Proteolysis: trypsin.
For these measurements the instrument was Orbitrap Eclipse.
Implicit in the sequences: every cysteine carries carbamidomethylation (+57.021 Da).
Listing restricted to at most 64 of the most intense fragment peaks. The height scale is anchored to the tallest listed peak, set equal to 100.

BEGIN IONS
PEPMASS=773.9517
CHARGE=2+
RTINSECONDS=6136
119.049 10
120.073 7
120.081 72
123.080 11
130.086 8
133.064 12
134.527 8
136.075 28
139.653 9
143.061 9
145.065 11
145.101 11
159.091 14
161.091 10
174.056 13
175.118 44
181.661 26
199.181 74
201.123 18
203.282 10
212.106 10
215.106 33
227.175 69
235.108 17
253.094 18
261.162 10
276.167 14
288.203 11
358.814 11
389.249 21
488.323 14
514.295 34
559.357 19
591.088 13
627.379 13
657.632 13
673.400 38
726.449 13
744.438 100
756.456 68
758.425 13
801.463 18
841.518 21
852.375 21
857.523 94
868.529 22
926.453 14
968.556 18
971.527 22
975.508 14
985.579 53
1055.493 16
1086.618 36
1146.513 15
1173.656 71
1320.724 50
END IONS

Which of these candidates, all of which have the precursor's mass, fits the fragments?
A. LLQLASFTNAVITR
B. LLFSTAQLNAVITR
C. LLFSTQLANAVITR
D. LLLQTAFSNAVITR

Selected: C, LLFSTQLANAVITR. Matching the b and y ions to the spectrum gives 8 for A, 11 for B, 13 for C and 8 for D.

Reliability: 0.99
What each peak is:
175.118	y1
276.167	y2
389.249	y3
488.323	y4
559.357	y5
673.400	y6
744.438	y7
857.523	y8
985.579	y9
1086.618	y10
1173.656	y11
1320.724	y12
227.175	b2
968.556	y9-NH3
971.527	b9-NH3
199.181	a2
235.108	FS internal
261.162	LF internal
120.081	immonium F